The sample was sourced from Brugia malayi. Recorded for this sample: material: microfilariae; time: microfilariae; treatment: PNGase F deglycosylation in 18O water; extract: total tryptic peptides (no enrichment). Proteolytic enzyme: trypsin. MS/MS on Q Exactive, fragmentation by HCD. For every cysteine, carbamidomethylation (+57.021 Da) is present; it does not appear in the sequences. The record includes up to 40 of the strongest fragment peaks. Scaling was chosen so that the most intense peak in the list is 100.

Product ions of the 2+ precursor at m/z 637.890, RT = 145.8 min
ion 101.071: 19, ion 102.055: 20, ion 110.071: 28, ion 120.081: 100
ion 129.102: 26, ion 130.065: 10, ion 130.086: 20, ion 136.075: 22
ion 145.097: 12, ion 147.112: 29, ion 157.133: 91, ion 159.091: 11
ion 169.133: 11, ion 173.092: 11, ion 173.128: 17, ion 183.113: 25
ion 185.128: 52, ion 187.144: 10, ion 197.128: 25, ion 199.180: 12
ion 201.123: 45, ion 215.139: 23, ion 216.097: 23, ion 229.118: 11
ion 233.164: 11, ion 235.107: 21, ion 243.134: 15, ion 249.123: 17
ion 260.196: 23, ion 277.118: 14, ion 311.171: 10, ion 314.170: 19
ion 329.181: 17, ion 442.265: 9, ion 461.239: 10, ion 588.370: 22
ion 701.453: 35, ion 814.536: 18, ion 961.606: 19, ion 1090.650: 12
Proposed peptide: ALEFIISQILK
How sure: 0.99
Other candidates: n/a
Elemental formula: C61H103N13O16
Theoretical neutral mass: 1273.7646 Da
Share of listed intensity explained: 79%
Bond coverage: 7 of 10
Measured neutral mass: 1273.765 Da
Explained peaks: 147.112 is y(1); 260.196 is y(2); 588.370 is y(5); 701.453 is y(6); 814.536 is y(7); 961.606 is y(8); 1090.650 is y(9); 185.128 is b(2); 314.170 is b(3); 461.239 is b(4); 129.102 is y(1)-H2O; 130.086 is y(1)-NH3; 157.133 is a(2); 173.128 is int(IS-CO); 183.113 is int(IS-H2O); 201.123 is int(IS); 215.139 is int(LE-CO); 216.097 is int(SQ); 243.134 is int(LE); 249.123 is int(EF-CO); 277.118 is int(EF); 311.171 is int(ISQ-H2O); 329.181 is int(ISQ); 442.265 is int(IISQ); 101.071 is immonium Q; 102.055 is immonium E; 120.081 is immonium F